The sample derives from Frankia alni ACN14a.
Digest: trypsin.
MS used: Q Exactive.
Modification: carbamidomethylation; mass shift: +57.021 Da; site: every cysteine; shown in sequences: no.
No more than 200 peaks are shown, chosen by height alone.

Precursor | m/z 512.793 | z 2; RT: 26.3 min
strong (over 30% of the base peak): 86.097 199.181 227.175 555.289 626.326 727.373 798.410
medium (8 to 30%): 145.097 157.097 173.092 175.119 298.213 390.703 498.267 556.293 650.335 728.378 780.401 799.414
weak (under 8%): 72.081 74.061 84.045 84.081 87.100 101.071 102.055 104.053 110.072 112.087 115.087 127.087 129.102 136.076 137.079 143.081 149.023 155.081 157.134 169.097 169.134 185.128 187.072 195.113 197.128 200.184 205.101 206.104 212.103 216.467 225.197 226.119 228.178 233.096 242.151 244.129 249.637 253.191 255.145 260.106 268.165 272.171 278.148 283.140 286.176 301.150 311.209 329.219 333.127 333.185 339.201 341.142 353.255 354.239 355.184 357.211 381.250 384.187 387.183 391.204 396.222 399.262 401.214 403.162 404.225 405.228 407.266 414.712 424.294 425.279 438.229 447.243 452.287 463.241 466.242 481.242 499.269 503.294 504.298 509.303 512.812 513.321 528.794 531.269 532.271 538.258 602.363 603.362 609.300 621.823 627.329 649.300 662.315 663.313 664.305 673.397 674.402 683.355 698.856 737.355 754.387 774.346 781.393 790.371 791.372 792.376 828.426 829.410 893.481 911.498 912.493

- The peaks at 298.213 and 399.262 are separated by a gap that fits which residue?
  The residue mass of threonine (T) is 101.048, which matches the gap of 101.049.

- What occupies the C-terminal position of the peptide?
  Residue: arginine (R).

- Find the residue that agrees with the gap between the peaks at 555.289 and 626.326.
  The spacing of 71.037 matches alanine (A), whose residue mass is 71.037.

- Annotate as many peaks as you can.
  y1+ +R (175.119), y3+ +PE (401.214), y4+ +P (498.267), y5+ +G (555.289), y5++ (278.148), y6+ +A (626.326), y7+ +T (727.373), y8+ +A (798.410), y9+ +L (911.498), b2+ +LL (227.175), b3+ +A (298.213), b4+ +T (399.262), y3-NH3+ (384.187), y4-NH3+ (481.242), y5-NH3+ (538.258), y6-NH3+ (609.300), y7-H2O++ (355.184), y8-H2O+ (780.401), y8-H2O++ (390.703), y9-H2O+ (893.481), y9-H2O++ (447.243), b4-H2O+ (381.250), b5-H2O+ (452.287), a2+ (199.181), GP-CO internal (127.087), AT-CO internal (145.097), GP internal (155.081), LA-CO internal (157.134), AT internal (173.092), LA internal (185.128), PP internal (195.113), AGP internal (226.119), ATA internal (244.129), LAT-H2O internal (268.165), LAT internal (286.176), ATAG internal (301.150), LATA internal (357.211), imm T (74.061), imm E-H2O (84.045), imm L/I (86.097), imm E (102.055), imm R-NH3 (112.087), imm L/I 13C (87.100), a2+ 13C (200.184), b2+ 13C (228.178), y8-H2O++ 13C (391.204), y4+ 13C (499.269), y5+ 13C (556.293), y6+ 13C (627.329), y7+ 13C (728.378), y8+ 13C (799.414)

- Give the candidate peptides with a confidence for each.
  LLATAGPPER (prob. 99%)
Probable co-eluting peptide: EGYAVVAASR [z=2] - b2+ (187.072), y3+ (333.185), y4+ (404.225), y5+ (503.294), y6+ (602.363), y7+ (673.397)